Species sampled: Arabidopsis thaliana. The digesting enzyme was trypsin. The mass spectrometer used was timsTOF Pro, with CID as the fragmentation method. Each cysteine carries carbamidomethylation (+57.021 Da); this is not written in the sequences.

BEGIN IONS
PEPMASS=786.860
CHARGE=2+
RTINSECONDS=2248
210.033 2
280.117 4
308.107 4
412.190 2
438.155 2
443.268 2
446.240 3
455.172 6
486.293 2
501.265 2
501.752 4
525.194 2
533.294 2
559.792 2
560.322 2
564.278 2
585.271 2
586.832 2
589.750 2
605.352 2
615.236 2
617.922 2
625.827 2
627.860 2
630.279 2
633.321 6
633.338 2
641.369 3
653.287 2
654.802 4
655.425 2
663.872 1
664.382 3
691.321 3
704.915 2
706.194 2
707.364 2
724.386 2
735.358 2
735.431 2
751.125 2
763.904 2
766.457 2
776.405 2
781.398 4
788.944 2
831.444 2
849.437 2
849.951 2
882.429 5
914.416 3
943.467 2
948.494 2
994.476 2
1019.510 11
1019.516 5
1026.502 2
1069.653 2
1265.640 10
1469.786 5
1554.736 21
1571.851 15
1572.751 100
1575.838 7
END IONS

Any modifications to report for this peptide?
Modifications to report: none.

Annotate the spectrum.
precursor 1572.751
y9 1019.510
y11 1265.640
y11++ 633.321
b3 455.172
y8 882.429
a2 280.117
b2 308.107
y7 781.398
b5 691.321
y4 446.240
y10++ 559.792

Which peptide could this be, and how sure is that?
CFFVHTFTSPSSR - 90%

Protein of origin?
Probable 2-oxoacid dependent dioxygenase (GSL-OH, Q9SKK4), residues 303 to 315; it is shared, with other genes numbering 1.